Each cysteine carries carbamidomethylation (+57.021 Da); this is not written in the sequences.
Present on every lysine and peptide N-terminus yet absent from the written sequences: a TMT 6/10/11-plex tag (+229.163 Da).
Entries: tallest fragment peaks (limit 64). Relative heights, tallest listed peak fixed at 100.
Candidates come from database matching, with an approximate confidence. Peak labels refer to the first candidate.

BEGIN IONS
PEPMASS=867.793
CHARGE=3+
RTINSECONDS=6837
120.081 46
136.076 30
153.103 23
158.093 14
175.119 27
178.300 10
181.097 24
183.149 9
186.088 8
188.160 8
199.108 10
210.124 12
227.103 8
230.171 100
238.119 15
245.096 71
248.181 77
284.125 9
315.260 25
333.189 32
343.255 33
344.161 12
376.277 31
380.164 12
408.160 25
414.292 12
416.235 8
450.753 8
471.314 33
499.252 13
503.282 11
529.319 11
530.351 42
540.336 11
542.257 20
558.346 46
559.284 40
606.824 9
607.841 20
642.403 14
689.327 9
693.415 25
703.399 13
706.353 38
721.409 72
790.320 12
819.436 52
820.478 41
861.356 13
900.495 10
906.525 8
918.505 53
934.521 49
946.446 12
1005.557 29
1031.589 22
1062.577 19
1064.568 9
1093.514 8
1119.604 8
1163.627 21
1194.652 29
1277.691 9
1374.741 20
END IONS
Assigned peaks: immonium F = 120.081 | immonium Y = 136.076 | y1-NH3 = 158.093 | y1 = 175.119 | internal TP-H2O = 181.097 | internal NA = 186.088 | internal TP = 199.108 | internal PE = 227.103 | tag ion = 230.171 | internal PM(+15.99) = 245.096 | internal PEG = 284.125 | a1 = 315.260 | y3 = 333.189 | b1 = 343.255 | internal PM(+15.99)Y = 408.160 | y8-H2O++ = 450.753 | b2 = 471.314 | a3 = 530.351 | b3-H2O = 540.336 | y5-NH3 = 542.257 | b3 = 558.346 | y5 = 559.284 | y6-NH3 = 689.327 | a4 = 693.415 | b4-H2O = 703.399 | y6 = 706.353 | b4 = 721.409 | y7 = 819.436 | b5 = 820.478 | y8-H2O = 900.495 | a6 = 906.525 | y8 = 918.505 | b6 = 934.521 | b7 = 1005.557 | y9 = 1031.589 | b8 = 1062.577 | b9 = 1163.627 | y10 = 1194.652 | y11-CH4SO = 1277.691 | y12-CH4SO = 1374.741
Putative peptide: LQSYVNAGTPM(+15.99)YLVIFPEGTR, confident
Modified residues: oxidation on M11
Calculated monoisotopic mass: 2600.3512 Da
Intensity explained: 76%
Bonds covered: 17 of 20
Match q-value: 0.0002
Protein match: 1-acyl-sn-glycerol-3-phosphate acyltransferase epsilon (Agpat5, Q9D1E8)
Protein positions: 156-176
Taxon: Mus musculus

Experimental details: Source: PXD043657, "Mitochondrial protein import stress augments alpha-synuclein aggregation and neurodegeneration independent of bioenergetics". Sample source (organism): Mus musculus. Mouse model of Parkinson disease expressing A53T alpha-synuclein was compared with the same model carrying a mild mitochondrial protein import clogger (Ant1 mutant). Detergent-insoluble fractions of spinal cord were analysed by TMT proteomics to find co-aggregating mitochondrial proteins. Conditions of this sample: material: spinal cord, Triton X-100 insoluble fraction; extract: 0.5% Triton X-100 insoluble fraction. Proteins were proteolysed with trypsin. The measurements were made on Orbitrap Fusion Lumos.